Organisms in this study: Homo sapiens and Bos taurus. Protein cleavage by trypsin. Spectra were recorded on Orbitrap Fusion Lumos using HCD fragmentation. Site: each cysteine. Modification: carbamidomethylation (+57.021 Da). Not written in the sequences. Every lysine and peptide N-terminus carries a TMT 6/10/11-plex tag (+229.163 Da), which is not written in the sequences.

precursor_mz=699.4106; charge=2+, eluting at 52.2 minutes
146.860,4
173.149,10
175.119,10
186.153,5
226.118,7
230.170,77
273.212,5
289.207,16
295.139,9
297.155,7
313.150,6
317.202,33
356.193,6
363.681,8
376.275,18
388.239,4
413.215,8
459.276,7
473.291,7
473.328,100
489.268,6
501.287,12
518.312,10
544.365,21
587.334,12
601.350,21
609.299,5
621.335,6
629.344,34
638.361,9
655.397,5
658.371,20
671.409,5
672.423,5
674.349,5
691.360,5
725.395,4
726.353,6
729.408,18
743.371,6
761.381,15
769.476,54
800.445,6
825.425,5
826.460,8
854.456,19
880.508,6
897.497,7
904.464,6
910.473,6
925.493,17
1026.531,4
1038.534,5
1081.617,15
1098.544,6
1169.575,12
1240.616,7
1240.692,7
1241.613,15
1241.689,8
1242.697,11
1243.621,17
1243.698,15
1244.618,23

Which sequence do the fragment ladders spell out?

Neutral mass 1396.807 Da (precursor m/z 699.4106, 2+).

y series from the C-terminal end, starting value H2O + H+ (19.018):
y1 376.275: +357.257 = K(+229.16)
y2 473.328: +97.053 = P
y3 544.365: +71.037 = A
y4 672.423: +128.058 = Q
y5 769.476: +97.053 = P
y? 1081.617: +312.141 = a gap, left open
The last y ion falls 316.20 short of MH+, which corresponds to S with the terminal +229.16

b series, read from the N-terminus, starting from a proton (1.007):
b1 317.202: +316.195 = S with the terminal +229.16
b3 501.287: +184.085 = possibly P + S (order not shown)
b4 629.344: +128.057 = Q
b6 854.456: +225.112 = possibly P + Q (order not shown)
b7 925.493: +71.037 = A
(MH+ - H2O) less the final b ion: 454.31 = possibly K(+229.16) + P (order not shown)

These singly charged ions give only part of the sequence: S[184.085]QPQAPK.

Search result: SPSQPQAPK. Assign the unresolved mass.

184.085: PS, 184.085 by calculation
Calculated mass 1396.808 Da; observed 1396.807 Da.

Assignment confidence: confident
Identified fragments:
* 226.12 = internal-QP
* 230.17 = cleaved tag
* 289.21 = a1
* 295.14 = internal-PSQ-18
* 297.16 = internal-PQA
* 313.15 = internal-PSQ
* 317.20 = b1
* 376.28 = y1
* 473.29 = a3
* 473.33 = y2
* 501.29 = b3
* 544.37 = y3
* 601.35 = a4
* 609.30 = internal-PSQPQA
* 629.34 = b4
* 655.40 = y4-17
* 672.42 = y4
* 769.48 = y5
* 826.46 = a6
* 854.46 = b6
* 880.51 = y6-17
* 897.50 = a7
* 925.49 = b7
* 1081.62 = y8